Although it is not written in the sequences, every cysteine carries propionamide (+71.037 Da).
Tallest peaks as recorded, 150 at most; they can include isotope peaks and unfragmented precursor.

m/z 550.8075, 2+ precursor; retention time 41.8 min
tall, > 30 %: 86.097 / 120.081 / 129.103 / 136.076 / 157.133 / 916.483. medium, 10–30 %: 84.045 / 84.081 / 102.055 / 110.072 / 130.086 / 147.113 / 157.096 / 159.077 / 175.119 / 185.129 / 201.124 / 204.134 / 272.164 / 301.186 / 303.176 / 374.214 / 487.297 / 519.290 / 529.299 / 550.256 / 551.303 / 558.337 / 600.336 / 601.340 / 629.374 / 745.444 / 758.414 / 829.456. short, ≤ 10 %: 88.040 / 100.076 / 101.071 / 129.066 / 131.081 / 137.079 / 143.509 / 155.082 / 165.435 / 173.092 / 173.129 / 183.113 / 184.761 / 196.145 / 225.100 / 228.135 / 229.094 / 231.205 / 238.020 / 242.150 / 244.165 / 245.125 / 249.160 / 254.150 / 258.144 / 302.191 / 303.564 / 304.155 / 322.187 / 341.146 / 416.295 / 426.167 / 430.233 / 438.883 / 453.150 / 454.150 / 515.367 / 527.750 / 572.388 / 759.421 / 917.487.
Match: ALSAEAALAGAR, probability 99%
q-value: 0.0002 | Order taken from the database: A1-L2, G10-A11
Ion assignments: y1+ 175.119, y3+ 303.176, y4+ 374.214, y5+ 487.297, y6+ 558.337, y7+ 629.374, y8+ 758.414, y9+ 829.456, y10+ 916.483, b2+ 185.129, b3+ 272.164, b3-H2O+ 254.150, a2+ 157.133, a3+ 244.165, int. LAG 242.150, immonium E-H2O 84.045, immonium L/I 86.097, immonium E 102.055, y8+ isotope 759.421, y10+ isotope 917.487

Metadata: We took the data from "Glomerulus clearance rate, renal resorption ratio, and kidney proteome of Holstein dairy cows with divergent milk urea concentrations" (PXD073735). Source organism: Bos taurus. Sample details: strain: German Holstein; material: kidney cortex and medulla; medium: total mixed ration, 15% crude protein. Protein digestion was performed with trypsin. Acquired on Q Exactive HF.